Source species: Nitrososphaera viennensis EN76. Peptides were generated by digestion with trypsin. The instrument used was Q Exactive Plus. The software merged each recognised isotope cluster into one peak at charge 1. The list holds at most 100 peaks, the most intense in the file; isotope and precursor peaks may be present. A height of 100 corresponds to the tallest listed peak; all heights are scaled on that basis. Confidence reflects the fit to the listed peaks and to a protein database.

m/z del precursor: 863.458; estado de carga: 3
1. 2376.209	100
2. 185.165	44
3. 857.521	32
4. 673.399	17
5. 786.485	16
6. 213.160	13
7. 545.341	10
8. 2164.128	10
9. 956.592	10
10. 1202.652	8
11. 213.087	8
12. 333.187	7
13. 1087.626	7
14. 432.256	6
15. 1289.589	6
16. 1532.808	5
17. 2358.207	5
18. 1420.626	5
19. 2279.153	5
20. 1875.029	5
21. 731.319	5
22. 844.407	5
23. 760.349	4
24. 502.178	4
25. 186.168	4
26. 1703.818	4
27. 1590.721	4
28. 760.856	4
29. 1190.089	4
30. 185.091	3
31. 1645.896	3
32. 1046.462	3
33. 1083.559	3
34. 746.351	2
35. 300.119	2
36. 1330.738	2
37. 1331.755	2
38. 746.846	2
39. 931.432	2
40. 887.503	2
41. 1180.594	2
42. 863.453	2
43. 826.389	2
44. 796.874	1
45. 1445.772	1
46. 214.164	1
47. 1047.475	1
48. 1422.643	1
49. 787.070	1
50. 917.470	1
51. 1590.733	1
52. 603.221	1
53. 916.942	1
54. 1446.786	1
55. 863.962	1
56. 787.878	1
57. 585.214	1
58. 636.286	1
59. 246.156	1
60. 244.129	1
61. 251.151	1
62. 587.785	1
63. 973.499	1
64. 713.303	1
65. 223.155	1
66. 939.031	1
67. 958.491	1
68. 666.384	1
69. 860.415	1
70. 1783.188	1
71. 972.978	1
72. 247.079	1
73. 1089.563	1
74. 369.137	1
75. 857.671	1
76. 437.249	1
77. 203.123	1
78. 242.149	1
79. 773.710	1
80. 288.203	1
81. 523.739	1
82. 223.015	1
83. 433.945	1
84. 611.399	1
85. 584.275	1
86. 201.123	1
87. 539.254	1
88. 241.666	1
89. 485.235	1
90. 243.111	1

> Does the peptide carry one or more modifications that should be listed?
Nope.

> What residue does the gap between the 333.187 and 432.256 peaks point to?
The residue matching the gap of 99.069 is valine (V), residue mass 99.068.

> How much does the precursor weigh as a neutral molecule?
Subtract 1.00728 from the m/z and multiply the result by 3: 2587.352 Da.

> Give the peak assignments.
246.156 = y2 | 333.187 = y3 | 432.256 = y4 | 545.341 = y5 | 673.399 = y6 | 786.485 = y7 | 857.521 = y8 | 956.592 = y9 | 1087.626 = y10 | 1202.652 = y11 | 1330.738 = y12 | 1445.772 = y13 | 1532.808 = y14 | 1645.896 = y15 | 887.503 = y16 2+ | 1875.029 = y17 | 2164.128 = y20 | 2279.153 = y21 | 2376.209 = y22 | 213.160 = b2 | 958.491 = b18 2+ | 2358.207 = y22-H2O | 185.165 = a2 | 863.453 = precursor 3+ | 185.091 = int. PD-CO | 201.123 = int. LS | 213.087 = int. PD | 242.149 = int. LQ | 244.129 = int. DK | 300.119 = int. PDS | 502.178 = int. PDSSD | 186.168 = a2 isotope | 214.164 = b2 isotope | 1446.786 = y13 isotope

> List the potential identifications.
VIPDSSDTKLSDKDMVALQLVSAR - 0.99

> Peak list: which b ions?
b2 and b18.

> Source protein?
Uncharacterized protein (NVIE_013300, A0A060HQW8), residues 74 to 97.

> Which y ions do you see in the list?
y2, y3, y4, y5, y6, y7, y8, y9, y10, y11, y12, y13, y14, y15, y16, y17, y20, y21 and y22.